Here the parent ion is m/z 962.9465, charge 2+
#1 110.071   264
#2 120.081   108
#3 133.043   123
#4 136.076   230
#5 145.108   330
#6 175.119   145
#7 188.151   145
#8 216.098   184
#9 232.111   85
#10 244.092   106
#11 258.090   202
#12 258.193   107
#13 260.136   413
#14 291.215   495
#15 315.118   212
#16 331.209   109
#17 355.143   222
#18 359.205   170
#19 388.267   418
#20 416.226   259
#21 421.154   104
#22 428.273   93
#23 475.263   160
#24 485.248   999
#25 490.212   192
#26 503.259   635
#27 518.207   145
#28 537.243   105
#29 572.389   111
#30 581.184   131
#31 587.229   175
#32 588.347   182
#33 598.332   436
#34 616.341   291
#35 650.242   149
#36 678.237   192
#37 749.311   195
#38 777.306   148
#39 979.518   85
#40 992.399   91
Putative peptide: [iTRAQ4plex]-DVGSLPPC[Carbamidomethyl]YC[Carbamidomethyl]VTNEGL, 90%
PTMs: an iTRAQ 4-plex tag on the N-terminus, carbamidomethylation on C8 and carbamidomethylation on C10
Monoisotopic mass: 1923.8828 Da
Precursor error: -2.3 ppm
Explained intensity: 59%
Backbone bonds with an ion: 5 of 15
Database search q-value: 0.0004
Taxon: Mus musculus
Observed mass: 1923.878 Da
Order not shown by the fragments: P6-L16
Peak annotations: 133.043 = C(cam) immonium; 136.076 = Y immonium; 145.108 = intact tag; 260.136 = b1; 331.209 = a2; 355.143 = PPC[Carbamidomethyl] internal; 359.205 = b2; 416.226 = b3; 421.154 = PC[Carbamidomethyl]Y internal; 475.263 = a4; 485.248 = b4-18; 503.259 = b4; 518.207 = PPC[Carbamidomethyl]Y internal; 581.184 = PC[Carbamidomethyl]YC[Carbamidomethyl] internal; 588.347 = a5; 598.332 = b5-18; 616.341 = b5; 678.237 = PPC[Carbamidomethyl]YC[Carbamidomethyl] internal; 777.306 = PPC[Carbamidomethyl]YC[Carbamidomethyl]V internal

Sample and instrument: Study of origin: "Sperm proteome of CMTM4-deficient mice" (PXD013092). The sample is from Mus musculus. The sample: material: sperm; itraq mix: Cmtm4 knockout and wild type. The proteins underwent trypsin digestion. Spectra were acquired on Q Exactive.